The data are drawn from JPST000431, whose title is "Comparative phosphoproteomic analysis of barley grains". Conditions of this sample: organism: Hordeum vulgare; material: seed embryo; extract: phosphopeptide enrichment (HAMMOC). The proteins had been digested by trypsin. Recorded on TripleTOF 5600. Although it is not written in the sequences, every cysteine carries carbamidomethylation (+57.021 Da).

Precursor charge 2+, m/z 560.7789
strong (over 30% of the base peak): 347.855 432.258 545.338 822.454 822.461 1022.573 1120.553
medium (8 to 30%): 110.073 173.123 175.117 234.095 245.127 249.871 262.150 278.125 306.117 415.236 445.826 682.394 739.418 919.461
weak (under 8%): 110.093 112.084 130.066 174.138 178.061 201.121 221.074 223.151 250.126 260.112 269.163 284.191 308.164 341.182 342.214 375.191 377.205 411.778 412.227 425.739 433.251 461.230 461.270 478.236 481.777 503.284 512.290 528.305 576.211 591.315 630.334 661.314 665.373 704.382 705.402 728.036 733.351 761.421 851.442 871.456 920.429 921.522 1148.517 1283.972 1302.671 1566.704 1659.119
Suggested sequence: TVT(+79.97)GHLGISR (confident, 99%)
Calculated mass: 1119.5438 Da
Precursor mass error: -0.5 ppm
Share of listed intensity explained: 39%
Bond coverage: 7 of 9
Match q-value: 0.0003
Precursor neutral mass: 1119.543 Da
Order not shown by the fragments: T1-V2, G7-I8
Explained peaks: 432.258 = y4 | 545.338 = y5 | 822.461 = y8-H3PO4 | 739.418 = y7 | 682.394 = y6 | 262.150 = y2 | 245.127 = y2-NH3 | 110.073 = imm(H) | 175.117 = y1 | 461.270 = y9-H3PO4^2+ | 341.182 = b4-H3PO4 | 478.236 = b5-H3PO4 | 201.121 = b2 | 761.421 = b8-H3PO4 | 528.305 = y5-NH3 | 591.315 = b6-H3PO4 | 576.211 = b5 | 920.429 = y8 | 921.522 = y9-H3PO4 | 665.373 = y6-NH3